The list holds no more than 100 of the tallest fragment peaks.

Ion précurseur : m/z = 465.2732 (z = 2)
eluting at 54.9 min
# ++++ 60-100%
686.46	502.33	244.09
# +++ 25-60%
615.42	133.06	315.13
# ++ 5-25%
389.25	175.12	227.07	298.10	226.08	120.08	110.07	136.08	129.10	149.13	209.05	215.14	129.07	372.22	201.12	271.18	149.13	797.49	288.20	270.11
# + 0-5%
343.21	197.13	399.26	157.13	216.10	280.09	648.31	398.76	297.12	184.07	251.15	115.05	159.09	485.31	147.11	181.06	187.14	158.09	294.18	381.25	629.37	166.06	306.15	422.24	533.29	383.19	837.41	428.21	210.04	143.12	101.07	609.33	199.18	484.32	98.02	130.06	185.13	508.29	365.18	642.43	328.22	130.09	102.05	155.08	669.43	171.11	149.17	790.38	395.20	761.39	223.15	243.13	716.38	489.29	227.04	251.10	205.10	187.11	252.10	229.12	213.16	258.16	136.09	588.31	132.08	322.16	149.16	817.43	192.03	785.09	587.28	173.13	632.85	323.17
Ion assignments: 175.12 = y_1 +R; 288.20 = y_2 +L; 389.25 = y_3 +T; 502.33 = y_4 +I; 615.42 = y_5 +I; 686.46 = y_6 +A; 244.09 = b_2 +DQ; 315.13 = b_3 +A; 428.21 = b_4 +I; 158.09 = y_1-17; 271.18 = y_2-17; 372.22 = y_3-17; 484.32 = y_4-18; 485.31 = y_4-17; 669.43 = y_6-17; 797.49 = y_7-17; 398.76 = y_7-18(2+); 226.08 = b_2-18; 227.07 = b_2-17; 297.12 = b_3-18; 298.10 = b_3-17; 216.10 = a_2; 157.13 = int(AI-28); 185.13 = int(AI); 187.14 = int(IT-28); 197.13 = int(IT-18); 215.14 = int(IT); 328.22 = int(IIT); 399.26 = int(AIIT); 101.07 = immonium Q
First choice: DQAIITLR (almost certain, 99%)
Modified residues: none | Theoretical neutral mass: 928.5342 Da | Backbone bonds with an ion: 6 of 7 | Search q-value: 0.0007 | Organism: Homo sapiens | Order taken from the database: D1-Q2

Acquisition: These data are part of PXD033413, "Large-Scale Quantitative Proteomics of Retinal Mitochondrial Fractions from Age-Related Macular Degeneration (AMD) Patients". The sample analysed here came from Homo sapiens. Sample conditions: material: retinal pigment epithelium, organelle-enriched fraction; clinical group: early AMD (Minnesota Grading System stage 2). Protein digestion was performed with trypsin. Which instrument? Orbitrap Fusion Lumos.